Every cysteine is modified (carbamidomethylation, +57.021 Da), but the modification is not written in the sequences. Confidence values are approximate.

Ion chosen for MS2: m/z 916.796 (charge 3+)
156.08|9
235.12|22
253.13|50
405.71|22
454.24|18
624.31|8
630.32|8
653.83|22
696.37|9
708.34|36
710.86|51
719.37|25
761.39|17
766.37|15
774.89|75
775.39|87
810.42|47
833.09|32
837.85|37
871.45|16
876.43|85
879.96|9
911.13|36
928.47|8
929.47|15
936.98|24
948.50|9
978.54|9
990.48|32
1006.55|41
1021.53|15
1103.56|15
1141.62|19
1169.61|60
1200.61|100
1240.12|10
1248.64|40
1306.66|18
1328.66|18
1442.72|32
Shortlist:
#1 RPAGSVQNPVYHNQPLNPAPSRDPH [99%]
Modifications: none
Chemical formula: C119H182N40O36
Calculated monoisotopic mass: 2747.3640 Da
Explained intensity: 86%
Bond coverage: 14 of 24
From protein: Epidermal growth factor receptor (EGFR, P00533)
Residues: 1100-1124
Organism: Homo sapiens
Precursor neutral mass: 2747.366 Da
Order not fixed by the main ion series: R1-Q7, P18-A19, P20-D23
Annotated peaks:
1200.61,y11
775.39,b14 2+ isotope
876.43,y8
774.89,b14 2+
1169.61,b11
710.86,b13 2+
253.13,y2
810.42,b8
1006.55,b10
1248.64,b23 2+
708.34,y6
911.13,precursor-NH3 3+
1442.72,y13
990.48,y9
936.98,b17 2+
235.12,y2-H2O
405.71,b8 2+
653.83,b12 2+
1141.62,a11
454.24,b9 2+
1328.66,y12
1306.66,b12
871.45,b16-NH3 2+
766.37,b14-NH3 2+
1103.56,y10
1240.12,b23-NH3 2+
879.96,b16 2+
696.37,b7
156.08,y1
928.47,b17-NH3 2+
624.31,int. PAPSRD

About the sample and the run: The biological material was derived from Homo sapiens. Sample conditions: material: cells; genotype: wild type EGFR; extract: EGFR immunoprecipitate; method: AP-MS, Q Exactive. The technique used to fragment the peptides was HCD.